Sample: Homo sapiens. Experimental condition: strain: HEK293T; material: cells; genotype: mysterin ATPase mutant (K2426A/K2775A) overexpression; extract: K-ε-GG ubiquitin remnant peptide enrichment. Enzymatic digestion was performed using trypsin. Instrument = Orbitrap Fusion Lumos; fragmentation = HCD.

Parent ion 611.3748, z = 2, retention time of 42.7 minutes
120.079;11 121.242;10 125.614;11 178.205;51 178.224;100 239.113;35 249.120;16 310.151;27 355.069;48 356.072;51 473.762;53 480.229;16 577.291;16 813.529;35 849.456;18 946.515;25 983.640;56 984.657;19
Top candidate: THAVLVALK(+114.04)R
ID confidence: highly likely
Competing matches: none
Chemical formula: C54H96N18O14 | Monoisotopic mass: 1220.7353 Da | Bond coverage: 3 of 9 | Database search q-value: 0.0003 | Taxon: Homo sapiens | Observed mass: 1220.735 Da | Order not shown by the fragments: T1-H2, L5-R10
Identified fragments: 813.529 is y6, 983.640 is y8, 239.113 is b2, 310.151 is b3